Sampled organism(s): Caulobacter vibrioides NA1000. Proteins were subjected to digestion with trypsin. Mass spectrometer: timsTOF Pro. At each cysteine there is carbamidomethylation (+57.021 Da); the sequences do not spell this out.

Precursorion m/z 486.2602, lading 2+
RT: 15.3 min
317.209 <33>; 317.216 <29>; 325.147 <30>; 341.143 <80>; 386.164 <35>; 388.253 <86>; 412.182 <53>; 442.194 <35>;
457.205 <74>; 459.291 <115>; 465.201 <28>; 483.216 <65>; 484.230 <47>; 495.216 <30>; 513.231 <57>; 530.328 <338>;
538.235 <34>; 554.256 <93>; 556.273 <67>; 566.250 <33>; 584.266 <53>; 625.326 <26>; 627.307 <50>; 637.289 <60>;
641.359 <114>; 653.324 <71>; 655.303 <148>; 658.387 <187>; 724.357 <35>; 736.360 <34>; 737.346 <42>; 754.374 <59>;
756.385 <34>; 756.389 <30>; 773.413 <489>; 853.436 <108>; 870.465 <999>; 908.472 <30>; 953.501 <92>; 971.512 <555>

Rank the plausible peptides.
- TPDQAAAVAK - near certain

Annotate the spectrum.
y3 317.22, y4 388.25, y5 459.29, y6 530.33, y7 658.39, y8 773.41, y9 870.47, b4 442.19, b5 513.23, b6 584.27, b7 655.30, b8 754.37, y7-NH3 641.36, y8-NH3 756.39, y9-NH3 853.44, b5-H2O 495.22, b6-H2O 566.25, b7-H2O 637.29, b8-H2O 736.36, b8-NH3 737.35, a6 556.27, a7 627.31, precursor 971.51, internal-PDQ 341.14, internal-DQAA 386.16, internal-PDQA 412.18, internal-PDQAA 483.22, internal-PDQAAA 554.26

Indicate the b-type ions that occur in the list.
b4, b5, b6, b7 and b8.